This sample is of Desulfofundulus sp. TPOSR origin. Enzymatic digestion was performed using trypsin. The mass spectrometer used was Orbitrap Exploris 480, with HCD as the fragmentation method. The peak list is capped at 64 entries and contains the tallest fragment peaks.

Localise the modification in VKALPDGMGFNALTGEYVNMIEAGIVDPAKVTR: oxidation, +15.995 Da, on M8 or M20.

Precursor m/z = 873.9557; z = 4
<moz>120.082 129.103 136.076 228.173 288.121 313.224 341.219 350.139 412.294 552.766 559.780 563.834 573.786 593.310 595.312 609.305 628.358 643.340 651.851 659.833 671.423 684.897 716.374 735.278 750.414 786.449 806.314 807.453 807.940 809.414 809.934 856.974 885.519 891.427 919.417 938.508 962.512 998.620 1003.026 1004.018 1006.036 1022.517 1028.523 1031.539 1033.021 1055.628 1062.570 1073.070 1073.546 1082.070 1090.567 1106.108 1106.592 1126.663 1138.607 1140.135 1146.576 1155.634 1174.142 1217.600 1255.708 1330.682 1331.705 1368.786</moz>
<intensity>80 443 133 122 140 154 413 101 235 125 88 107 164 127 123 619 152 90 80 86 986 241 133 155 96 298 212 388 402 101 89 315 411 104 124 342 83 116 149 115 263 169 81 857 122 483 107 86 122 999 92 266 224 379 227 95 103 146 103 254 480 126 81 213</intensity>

The modification must be on M8, not on M20, to fit b12++ at 609.305, y19++ at 1031.539 and y20++ at 1082.070. The location is M8: VKALPDGM(ox)GFNALTGEYVNMIEAGIVDPAKVTR.

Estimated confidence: very strong, 99%
Identified fragments:
m/z 671.423: y6
m/z 786.449: y7
m/z 885.519: y8
m/z 1055.628: y10
m/z 1126.663: y11
m/z 563.834: y11++
m/z 1255.708: y12
m/z 628.358: y12++
m/z 1368.786: y13
m/z 684.897: y13++
m/z 750.414: y14++
m/z 856.974: y16++
m/z 938.508: y17++
m/z 1003.026: y18++
m/z 1031.539: y19++
m/z 1082.070: y20++
m/z 1138.607: y21++
m/z 228.173: b2
m/z 412.294: b4
m/z 1146.576: b11
m/z 573.786: b11++
m/z 1217.600: b12
m/z 609.305: b12++
m/z 1330.682: b13
m/z 716.374: b14++
m/z 809.414: b16++
m/z 1073.070: y20-H2O++
m/z 1073.546: y20-NH3++
m/z 288.121: int. TGE
m/z 313.224: int. KAL
m/z 341.219: int. AGIV
m/z 350.139: int. GEY
m/z 120.082: Imm-F
m/z 136.076: Imm-Y